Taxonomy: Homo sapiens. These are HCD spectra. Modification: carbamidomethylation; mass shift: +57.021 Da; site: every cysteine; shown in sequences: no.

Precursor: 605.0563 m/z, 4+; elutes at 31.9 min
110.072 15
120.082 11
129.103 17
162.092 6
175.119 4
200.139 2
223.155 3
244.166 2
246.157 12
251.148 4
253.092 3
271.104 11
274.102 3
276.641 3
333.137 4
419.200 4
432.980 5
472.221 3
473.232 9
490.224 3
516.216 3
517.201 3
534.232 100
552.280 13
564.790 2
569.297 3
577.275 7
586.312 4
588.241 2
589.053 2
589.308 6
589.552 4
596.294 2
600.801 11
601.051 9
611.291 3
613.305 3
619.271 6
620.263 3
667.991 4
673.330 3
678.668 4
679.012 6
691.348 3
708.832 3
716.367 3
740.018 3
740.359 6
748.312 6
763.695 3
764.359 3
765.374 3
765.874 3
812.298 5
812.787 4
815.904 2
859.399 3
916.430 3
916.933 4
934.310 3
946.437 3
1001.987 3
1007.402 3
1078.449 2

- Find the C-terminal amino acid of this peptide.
  Aspartate (D).

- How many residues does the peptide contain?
  22 residues.

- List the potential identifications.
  {"KASEGLNSTLKDHIM[+15.9949]SHPALHD": 0.99}

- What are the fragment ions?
  110.07 = immonium H | 200.14 = b2 | 253.09 = y2-H2O | 271.10 = y2 | 274.10 = internal SEG | 276.64 = y5^2+ | 473.23 = b5 | 552.28 = y5 | 569.30 = b6-NH3 | 586.31 = b6 | 600.80 = parent-NH3^4+ | 601.05 = parent-NH3^4+ isotope | 611.29 = y16^3+ | 667.99 = y18^3+ | 678.67 = b19^3+ | 691.35 = b13^2+ | 708.83 = y12^2+ | 716.37 = b20^3+ | 740.02 = y20^3+ | 740.36 = y20^3+ isotope | 763.70 = y21^3+ | 765.37 = y13^2+ | 765.87 = y13^2+ isotope | 815.90 = y14^2+ | 859.40 = y15^2+ | 916.43 = y16^2+ | 916.93 = y16^2+ isotope

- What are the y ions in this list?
  y2, y5, y12, y13, y14, y15, y16, y18, y20 and y21.

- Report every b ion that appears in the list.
  b2, b5, b6, b13, b19 and b20.

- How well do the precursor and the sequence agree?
  Calculation gives m/z 605.0524, hence an error of +6.4 ppm.

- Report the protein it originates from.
  tRNA:m(4)X modification enzyme TRM13 homolog (TRMT13, Q9NUP7), residues 128 to 149.